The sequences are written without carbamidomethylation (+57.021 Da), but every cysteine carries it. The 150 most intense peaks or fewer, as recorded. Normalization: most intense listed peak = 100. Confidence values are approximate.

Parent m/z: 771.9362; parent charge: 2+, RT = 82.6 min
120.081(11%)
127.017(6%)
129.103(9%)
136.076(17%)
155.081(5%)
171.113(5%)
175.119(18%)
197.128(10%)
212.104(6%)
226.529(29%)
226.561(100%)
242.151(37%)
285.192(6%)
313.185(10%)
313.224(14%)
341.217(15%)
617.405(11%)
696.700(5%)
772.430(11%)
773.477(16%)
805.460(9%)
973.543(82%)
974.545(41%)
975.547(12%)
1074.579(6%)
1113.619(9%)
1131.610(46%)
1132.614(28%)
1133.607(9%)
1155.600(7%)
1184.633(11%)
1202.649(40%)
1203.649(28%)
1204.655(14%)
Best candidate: AGLVAGTPAFQELLR
ID confidence: high, 99%
Chemical formula: C70H115N19O20
Mass error: +0.8 ppm
Share of listed intensity explained: 62%
Bonds covered: 7 of 14
Protein match: D-serine dehydratase (FOMPIDRAFT_1028122, S8EGY6)
Position in protein: 184-198
Observed mass: 1541.858 Da
Stretches of unproven order: A1-L3, P8-A9, F10-L14
Marked peaks: 120.081 Imm-F, 171.113 internal GL, 175.119 y1, 242.151 b3, 313.224 a4, 341.217 b4, 805.460 y6, 973.543 y8, 974.545 y8 iso1, 975.547 y8 iso2, 1074.579 y9, 1113.619 y10-H2O, 1131.610 y10, 1132.614 y10 iso1, 1184.633 y11-H2O, 1202.649 y11, 1203.649 y11 iso1, 1204.655 y11 iso2

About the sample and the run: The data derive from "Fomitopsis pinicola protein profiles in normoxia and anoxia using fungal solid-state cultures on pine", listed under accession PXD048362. Organism(s): Fomitopsis pinicola. Proteins were digested with trypsin. Measurements were performed with Orbitrap Exploris 480 as the instrument.